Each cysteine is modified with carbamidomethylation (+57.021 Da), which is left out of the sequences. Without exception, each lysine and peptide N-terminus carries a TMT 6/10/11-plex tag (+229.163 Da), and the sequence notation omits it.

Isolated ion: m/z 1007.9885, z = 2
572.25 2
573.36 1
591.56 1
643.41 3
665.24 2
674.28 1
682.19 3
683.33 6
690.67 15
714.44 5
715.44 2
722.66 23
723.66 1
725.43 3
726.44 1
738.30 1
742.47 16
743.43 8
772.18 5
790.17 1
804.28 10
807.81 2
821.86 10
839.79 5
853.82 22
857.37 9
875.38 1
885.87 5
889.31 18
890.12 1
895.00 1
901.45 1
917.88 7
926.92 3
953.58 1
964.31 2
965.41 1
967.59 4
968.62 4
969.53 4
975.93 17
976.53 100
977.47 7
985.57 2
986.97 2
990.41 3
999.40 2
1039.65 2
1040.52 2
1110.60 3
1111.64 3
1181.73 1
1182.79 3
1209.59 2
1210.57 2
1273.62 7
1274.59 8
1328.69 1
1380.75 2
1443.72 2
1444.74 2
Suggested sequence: RGEAVPEAAAM(+15.99)DYVAGY
Match confidence: 0.99
Mods: oxidation on M11; Calculated monoisotopic mass: 2013.9669 Da; Mass error: -2.2 ppm; Matched intensity: 61%; Cleavages seen: 10 of 16; Protein's organism: Rattus norvegicus; Precursor neutral mass: 2013.962 Da; Cleavage: one end was not made by the enzyme
Fragment annotation: 572.25 y5+ | 976.53 y9+ | 1273.62 y12+ | 643.41 b4+ | 742.47 b5+ | 968.62 b7+ | 1039.65 b8+ | 1110.60 b9+ | 1181.73 b10+ | 722.66 b12++ | 804.28 b13++ | 853.82 b14++ | 889.31 b15++ | 725.43 b5-NH3+ | 714.44 a5+ | 573.36 y5+ M+1 | 726.44 b5-NH3+ M+1 | 743.43 b5+ M+1 | 977.47 y9+ M+1

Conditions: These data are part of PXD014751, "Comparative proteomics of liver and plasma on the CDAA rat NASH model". In terms of species, the sample is from Rattus norvegicus. Proteins were cut into peptides with trypsin. Acquisition details: instrument Orbitrap Fusion Lumos, fragmentation CID. Expect fragment mass errors of up to 0.5 m/z.